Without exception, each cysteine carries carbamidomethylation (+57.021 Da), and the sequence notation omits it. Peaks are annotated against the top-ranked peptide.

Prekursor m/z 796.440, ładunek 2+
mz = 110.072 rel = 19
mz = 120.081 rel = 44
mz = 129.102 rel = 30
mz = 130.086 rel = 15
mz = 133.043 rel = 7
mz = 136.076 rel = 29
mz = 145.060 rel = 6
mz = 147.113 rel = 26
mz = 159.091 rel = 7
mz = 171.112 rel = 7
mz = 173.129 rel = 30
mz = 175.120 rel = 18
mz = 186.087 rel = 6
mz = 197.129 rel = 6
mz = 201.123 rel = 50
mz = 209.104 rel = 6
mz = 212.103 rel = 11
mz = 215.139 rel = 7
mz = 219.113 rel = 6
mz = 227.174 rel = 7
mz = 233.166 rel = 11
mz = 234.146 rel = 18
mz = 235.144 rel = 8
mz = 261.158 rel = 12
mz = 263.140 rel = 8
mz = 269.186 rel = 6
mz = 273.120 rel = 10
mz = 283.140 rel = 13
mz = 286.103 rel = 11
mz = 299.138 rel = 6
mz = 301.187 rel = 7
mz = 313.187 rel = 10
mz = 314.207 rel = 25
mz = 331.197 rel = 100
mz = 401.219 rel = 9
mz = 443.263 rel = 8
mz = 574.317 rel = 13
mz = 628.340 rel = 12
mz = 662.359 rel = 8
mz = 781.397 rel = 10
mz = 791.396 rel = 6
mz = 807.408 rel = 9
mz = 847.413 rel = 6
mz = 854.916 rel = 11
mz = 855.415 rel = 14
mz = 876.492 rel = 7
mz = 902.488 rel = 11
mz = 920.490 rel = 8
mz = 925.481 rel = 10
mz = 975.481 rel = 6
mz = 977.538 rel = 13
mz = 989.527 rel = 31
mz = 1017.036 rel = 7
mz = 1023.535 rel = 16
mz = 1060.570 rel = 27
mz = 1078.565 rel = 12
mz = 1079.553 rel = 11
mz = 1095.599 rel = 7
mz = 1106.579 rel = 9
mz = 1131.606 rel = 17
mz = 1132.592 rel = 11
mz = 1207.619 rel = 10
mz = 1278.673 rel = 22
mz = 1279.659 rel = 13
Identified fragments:
129.102	y1-H2O
1060.570	y10-H2O
147.113	y1
234.146	y2
130.086	y1-NH3
977.538	y9
1078.565	y10
401.219	b4
876.492	y8
Peptide: TAR[Deamidated]AITTRSGQTLSK
Probability correct: 35%
Lower-ranked matches: anything else 65%
Measured neutral mass: 1590.865 Da

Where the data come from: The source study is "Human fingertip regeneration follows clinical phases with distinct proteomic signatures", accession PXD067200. Species of origin: Homo sapiens. Recorded for this sample: material: wound fluid; clinical group: fingertip amputation wound; treatment: silicone finger cap. The proteins had been digested by trypsin. Mass spectrometer used: Q Exactive HF.